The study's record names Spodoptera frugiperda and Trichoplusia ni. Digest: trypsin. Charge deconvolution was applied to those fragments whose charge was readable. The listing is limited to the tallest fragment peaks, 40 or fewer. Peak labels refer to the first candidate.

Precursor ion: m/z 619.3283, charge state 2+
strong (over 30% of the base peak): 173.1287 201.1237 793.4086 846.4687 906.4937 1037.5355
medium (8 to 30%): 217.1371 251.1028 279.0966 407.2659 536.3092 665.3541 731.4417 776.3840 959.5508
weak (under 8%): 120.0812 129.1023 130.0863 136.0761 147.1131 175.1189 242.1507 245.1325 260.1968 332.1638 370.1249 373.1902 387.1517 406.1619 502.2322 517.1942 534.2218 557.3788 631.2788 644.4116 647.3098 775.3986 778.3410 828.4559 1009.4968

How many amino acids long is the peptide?
Number of residues: 10.

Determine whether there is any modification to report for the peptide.
No reportable modification.

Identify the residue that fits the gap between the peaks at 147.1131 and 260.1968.
The spacing of 113.0837 matches leucine or isoleucine (L/I), whose residue mass is 113.0841.

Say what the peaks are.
{"147.1131": "y1 +K", "260.1968": "y2 +I", "407.2659": "y3 +F", "536.3092": "y4 +E", "665.3541": "y5 +E", "793.4086": "y6 +Q", "906.4937": "y7 +L", "1037.5355": "y8 +M", "201.1237": "b2 +TV", "332.1638": "b3 +M", "129.1023": "y1-H2O", "130.0863": "y1-NH3", "775.3986": "y6-H2O", "776.3840": "y6-NH3", "173.1287": "a2", "217.1371": "int. ML-CO", "242.1507": "int. LQ", "245.1325": "int. ML", "373.1902": "int. MLQ", "387.1517": "int. QEE", "406.1619": "int. EEF", "502.2322": "int. MLQE", "534.2218": "int. QEEF", "120.0812": "F immonium"}

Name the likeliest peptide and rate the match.
TVMLQEEFIK (almost certain, 99%)

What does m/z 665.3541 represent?
Ion: y5. m/z: 665.3541. Corresponds to the last 5 residues (EEFIK), charge 1+.